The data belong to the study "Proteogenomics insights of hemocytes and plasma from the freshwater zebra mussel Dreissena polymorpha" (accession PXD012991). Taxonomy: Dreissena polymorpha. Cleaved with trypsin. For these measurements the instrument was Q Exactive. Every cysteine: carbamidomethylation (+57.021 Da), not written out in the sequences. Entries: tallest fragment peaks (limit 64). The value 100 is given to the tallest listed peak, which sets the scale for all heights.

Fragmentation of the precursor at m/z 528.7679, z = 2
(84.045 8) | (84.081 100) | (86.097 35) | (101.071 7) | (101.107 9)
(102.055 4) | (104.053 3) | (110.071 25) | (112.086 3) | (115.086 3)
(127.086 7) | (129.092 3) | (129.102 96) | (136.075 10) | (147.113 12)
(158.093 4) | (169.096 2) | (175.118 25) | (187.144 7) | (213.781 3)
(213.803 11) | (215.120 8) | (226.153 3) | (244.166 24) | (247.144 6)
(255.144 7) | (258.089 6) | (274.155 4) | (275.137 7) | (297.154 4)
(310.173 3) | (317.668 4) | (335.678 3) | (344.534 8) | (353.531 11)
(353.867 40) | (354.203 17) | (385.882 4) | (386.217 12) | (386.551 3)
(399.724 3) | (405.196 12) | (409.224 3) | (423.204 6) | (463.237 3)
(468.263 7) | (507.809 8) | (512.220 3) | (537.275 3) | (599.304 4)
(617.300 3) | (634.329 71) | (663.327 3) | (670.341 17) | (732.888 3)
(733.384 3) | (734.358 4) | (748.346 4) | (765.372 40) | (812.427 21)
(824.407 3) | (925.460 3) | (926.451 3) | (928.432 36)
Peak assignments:
ion	m/z
imm. Q-17	84.045
imm. K-17	84.081
imm. Q	101.071
a1	101.107
imm. M	104.053
imm. R-17	112.086
imm. Y	136.075
y1-17	158.093
y1	175.118
b2-18	274.155
b2-17	275.137
internal PAQ	297.154
y5^2	317.668
b3-18	405.196
b3	423.204
y4	537.275
y5-17	617.300
y5	634.329
y6-17	748.346
y6	765.372
y7	928.432
Candidate peptides: {"KYMPAQYR": "99%"}
Molecular formula: C48H73N13O12S | Monoisotopic mass: 1055.5222 Da | Share of listed intensity explained: 45% | Source protein: serine--tRNA ligase (DPMN_004336, A0A9D4MSH3) | Location: 457-464 | Order not fixed by the main ion series: A5-Y7